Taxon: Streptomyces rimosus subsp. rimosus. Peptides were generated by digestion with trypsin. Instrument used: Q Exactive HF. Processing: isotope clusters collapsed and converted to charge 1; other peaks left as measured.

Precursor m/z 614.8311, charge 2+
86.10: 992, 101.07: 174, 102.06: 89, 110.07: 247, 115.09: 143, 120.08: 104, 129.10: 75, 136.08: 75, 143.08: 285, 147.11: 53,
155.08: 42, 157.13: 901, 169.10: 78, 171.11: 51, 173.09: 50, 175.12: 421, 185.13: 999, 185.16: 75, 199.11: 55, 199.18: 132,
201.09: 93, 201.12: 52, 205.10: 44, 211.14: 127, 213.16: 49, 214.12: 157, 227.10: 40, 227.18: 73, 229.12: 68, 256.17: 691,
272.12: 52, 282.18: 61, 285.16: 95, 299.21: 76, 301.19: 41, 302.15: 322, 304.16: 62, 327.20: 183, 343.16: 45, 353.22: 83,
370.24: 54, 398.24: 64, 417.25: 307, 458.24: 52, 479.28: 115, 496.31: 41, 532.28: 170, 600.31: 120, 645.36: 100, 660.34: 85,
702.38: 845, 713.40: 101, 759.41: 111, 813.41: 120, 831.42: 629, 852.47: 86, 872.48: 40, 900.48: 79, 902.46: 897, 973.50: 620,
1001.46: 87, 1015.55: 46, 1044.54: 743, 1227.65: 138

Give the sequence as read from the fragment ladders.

With m/z 614.8311 and charge 2+, the precursor has a neutral mass of 1227.648 Da.

y series (read from the C-terminus; start 19.018, water plus a proton):
y1 175.12: +156.10 = R
y2 304.16: +129.04 = E
y3 417.25: +113.09 = L/I
y4 532.28: +115.03 = D
y5 645.36: +113.08 = L/I
y6 702.38: +57.02 = G
y7 831.42: +129.04 = E
y8 902.46: +71.04 = A
y9 973.50: +71.04 = A
y10 1044.54: +71.04 = A
Intact peptide (MH+) less the final y ion: 184.11 = a gap that may be A + L/I (this step gives no order)

The b series is read from the N-terminus and starts from a proton (1.007):
b2 185.13: +184.12 = a gap that may be A + L/I (this step gives no order)
b3 256.17: +71.04 = A
b4 327.20: +71.03 = A
b5 398.24: +71.04 = A

Partial sequence: (184.12 Da)AAAEGLDLER. L = Leu or Ile.

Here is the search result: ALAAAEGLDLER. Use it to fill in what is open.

- AL: calculated 184.121, observed 184.12
Peptide mass: 1227.646 Da (calculated).

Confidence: 0.99
Annotated peaks: 86.10 (imm(L/I)), 102.06 (imm(E)), 115.09 (internal AA-CO), 143.08 (internal AA), 157.13 (a(2)), 171.11 (internal GL), 173.09 (internal AE-CO), 175.12 (y(1)), 185.13 (b(2)), 201.09 (internal AE), 201.12 (internal LD-CO), 214.12 (internal AAA), 229.12 (internal LD), 256.17 (b(3)), 272.12 (internal AAE), 299.21 (a(4)), 304.16 (y(2)), 327.20 (b(4)), 343.16 (internal AAAE), 370.24 (a(5)), 398.24 (b(5)), 417.25 (y(3)), 532.28 (y(4)), 645.36 (y(5)), 702.38 (y(6)), 813.41 (y(7)-H2O), 831.42 (y(7)), 902.46 (y(8)), 973.50 (y(9)), 1044.54 (y(10))